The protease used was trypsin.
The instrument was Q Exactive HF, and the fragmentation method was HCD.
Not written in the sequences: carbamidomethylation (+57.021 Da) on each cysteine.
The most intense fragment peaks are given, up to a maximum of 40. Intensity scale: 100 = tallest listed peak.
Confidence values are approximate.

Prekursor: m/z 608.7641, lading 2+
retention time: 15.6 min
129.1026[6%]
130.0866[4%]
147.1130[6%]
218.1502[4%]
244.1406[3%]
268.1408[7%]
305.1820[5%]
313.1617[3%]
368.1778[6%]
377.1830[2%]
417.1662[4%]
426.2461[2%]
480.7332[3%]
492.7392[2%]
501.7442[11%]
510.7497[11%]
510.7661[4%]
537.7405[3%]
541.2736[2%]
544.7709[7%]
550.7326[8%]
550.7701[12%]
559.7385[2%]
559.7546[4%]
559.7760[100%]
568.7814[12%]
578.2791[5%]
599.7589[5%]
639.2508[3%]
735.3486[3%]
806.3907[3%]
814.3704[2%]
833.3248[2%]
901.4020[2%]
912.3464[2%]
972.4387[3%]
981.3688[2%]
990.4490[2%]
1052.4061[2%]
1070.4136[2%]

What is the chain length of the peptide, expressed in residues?
It contains 11 residues.

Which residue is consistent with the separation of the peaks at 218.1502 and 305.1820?
The difference is 87.0318, which corresponds to serine (S), residue mass 87.0320.

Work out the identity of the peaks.
147.1130	y1 +K
218.1502	y2 +A
305.1820	y3 +S
578.2791	y6 +GSE
806.3907	y8 +LD
244.1406	b2 +RS
639.2508	b5 +S(ph)LD
912.3464	b8 +GSE
1070.4136	b10 +SA
129.1026	y1-H2O
130.0866	y1-NH3
313.1617	b3-H3PO4
426.2461	b4-H3PO4
541.2736	b5-H3PO4
814.3704	b8-H3PO4
901.4020	b9-H3PO4
981.3688	b9-H2O
972.4387	b10-H3PO4
1052.4061	b10-H2O
559.7760	p-H3PO4²⁺
599.7589	p-H2O²⁺

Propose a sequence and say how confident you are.
RSS(ph)LDGSESAK
Estimated probability: 95%

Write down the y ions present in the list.
y1, y2, y3, y6 and y8.

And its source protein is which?
Probable G-protein coupled receptor 162 (GPR162, Q16538), residues 254 to 264.

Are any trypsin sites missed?
Number missed: 1, directly after R1.